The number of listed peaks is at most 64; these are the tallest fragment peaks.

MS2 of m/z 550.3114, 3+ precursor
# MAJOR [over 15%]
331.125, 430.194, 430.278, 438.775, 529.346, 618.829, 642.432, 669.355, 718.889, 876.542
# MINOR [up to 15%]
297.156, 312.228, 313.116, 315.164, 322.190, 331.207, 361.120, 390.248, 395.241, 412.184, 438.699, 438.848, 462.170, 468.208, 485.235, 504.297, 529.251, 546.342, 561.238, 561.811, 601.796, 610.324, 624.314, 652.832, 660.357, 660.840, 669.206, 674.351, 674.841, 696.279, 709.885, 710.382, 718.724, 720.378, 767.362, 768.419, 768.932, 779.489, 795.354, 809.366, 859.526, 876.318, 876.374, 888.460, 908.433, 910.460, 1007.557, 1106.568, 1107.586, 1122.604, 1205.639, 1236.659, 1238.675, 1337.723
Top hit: LVVTNDMPHLVVVGR
Chance of being right: 99%
Mods: none
Formula: C73H125N21O20S
Mass error: -0.4 ppm
Bond coverage: 12 of 14
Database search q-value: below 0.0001
Source protein: Uncharacterized protein (MXAN_4211, Q1D4N7)
Location: 171-185
Peak identities: 876.542 [y8]; 718.889 [y13++]; 669.355 [y12++]; 438.775 [y8++]; 331.125 [internal TND]; 618.829 [y11++]; 430.278 [y4]; 529.346 [y5]; 430.194 [internal VTND]; 642.432 [y6]; 390.248 [y7++]; 779.489 [y7]; 710.382 [y13-NH3++]; 331.207 [y3]; 660.840 [y12-NH3++]; 561.811 [y10++]; 1122.604 [y10]; 504.297 [y9++]; 1236.659 [y11]; 768.419 [y14++]; 709.885 [y13-H2O++]; 610.324 [b11++]; 312.228 [b3]; 660.357 [y12-H2O++]; 361.120 [internal NDM]; 297.156 [internal VTN-H2O]; 1337.723 [y12]; 313.116 [internal TND-H2O]; 546.342 [internal PHLVV]; 859.526 [y8-NH3]; 315.164 [internal VTN]

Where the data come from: Organism(s): Myxococcus xanthus DK 1622. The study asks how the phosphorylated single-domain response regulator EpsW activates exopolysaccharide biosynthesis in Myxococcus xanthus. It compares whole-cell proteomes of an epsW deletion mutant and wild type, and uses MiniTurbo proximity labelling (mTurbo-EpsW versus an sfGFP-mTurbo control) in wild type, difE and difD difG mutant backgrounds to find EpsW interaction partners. Experimental condition: strain: DK1622 background; material: cells. The proteins were cleaved with trypsin. MS/MS on Orbitrap Exploris 480, fragmentation by HCD.